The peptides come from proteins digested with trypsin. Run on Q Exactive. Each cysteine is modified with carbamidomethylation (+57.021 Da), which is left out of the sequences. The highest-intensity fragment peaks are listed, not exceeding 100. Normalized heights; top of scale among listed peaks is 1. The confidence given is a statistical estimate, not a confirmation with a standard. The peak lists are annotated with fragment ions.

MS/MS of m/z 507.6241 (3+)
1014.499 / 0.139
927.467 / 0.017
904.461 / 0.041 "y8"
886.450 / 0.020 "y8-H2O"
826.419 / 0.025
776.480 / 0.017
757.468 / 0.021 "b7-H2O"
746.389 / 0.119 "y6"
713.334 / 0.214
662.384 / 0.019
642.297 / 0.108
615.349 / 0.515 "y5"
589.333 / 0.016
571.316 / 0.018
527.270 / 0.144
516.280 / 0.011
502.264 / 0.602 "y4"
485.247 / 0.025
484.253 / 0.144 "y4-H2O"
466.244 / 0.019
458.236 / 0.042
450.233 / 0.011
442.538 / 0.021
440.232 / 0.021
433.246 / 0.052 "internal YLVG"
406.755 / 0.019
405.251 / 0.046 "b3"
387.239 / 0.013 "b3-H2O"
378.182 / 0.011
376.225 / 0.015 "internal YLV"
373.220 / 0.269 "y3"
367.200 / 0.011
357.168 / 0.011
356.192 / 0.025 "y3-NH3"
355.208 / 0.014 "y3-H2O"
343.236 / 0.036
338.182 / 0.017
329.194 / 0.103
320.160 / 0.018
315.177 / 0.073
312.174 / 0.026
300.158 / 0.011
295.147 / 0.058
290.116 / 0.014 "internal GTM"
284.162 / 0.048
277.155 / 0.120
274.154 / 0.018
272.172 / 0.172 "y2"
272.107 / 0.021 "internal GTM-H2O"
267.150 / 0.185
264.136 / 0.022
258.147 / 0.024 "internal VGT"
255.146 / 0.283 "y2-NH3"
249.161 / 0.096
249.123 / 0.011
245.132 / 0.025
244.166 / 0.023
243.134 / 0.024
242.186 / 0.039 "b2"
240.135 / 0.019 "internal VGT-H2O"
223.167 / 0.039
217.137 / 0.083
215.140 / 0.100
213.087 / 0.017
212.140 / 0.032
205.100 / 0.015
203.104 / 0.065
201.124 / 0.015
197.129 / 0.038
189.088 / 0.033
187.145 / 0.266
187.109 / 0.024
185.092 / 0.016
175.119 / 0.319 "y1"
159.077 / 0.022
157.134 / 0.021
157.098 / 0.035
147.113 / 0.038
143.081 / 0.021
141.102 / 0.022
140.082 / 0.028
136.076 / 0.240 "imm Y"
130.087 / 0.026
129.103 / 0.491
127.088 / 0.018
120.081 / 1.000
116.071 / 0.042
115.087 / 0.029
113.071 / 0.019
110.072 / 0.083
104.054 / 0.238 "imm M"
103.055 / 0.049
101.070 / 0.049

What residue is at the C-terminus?
That is arginine (R).

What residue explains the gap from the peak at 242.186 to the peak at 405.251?
Observed 163.065, residue mass 163.063, matched to tyrosine (Y).

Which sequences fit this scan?
IKYLVGTMIETPR
Conf.: 99%